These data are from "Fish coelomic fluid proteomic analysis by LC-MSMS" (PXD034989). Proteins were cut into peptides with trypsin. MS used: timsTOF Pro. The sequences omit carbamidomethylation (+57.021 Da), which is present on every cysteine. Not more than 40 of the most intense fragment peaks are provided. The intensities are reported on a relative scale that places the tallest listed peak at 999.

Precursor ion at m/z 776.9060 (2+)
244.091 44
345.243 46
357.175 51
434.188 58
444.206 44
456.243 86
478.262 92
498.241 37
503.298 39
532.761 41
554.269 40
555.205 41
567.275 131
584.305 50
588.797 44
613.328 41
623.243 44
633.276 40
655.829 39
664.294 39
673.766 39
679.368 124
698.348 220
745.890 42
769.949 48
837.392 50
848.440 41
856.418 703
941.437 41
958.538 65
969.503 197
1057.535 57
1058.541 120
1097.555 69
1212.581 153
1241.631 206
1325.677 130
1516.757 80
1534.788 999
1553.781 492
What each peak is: [(478.262, "y(4)"), (698.348, "y(6) +GY"), (856.418, "y(8) +SA"), (969.503, "y(9) +I"), (1097.555, "y(10) +Q"), (1212.581, "y(11) +D"), (1325.677, "y(12) +I"), (456.243, "b(4)"), (584.305, "b(5) +Q"), (567.275, "b(5)-NH3"), (679.368, "b(6)-H2O"), (1057.535, "b(10)-H2O"), (244.091, "DQ internal"), (357.175, "IDQ internal"), (444.206, "DQIS internal")]
Leading candidate: QVIDQISAGYFSPK, 99%
Modified residues: none | Calculated mass: 1551.7933 Da | Precursor error: +2.7 ppm | Explained intensity: 44% | Measured neutral mass: 1551.797 Da | Stretches of unproven order: Q1-V2, S7-A8, G9-Y10, F11-K14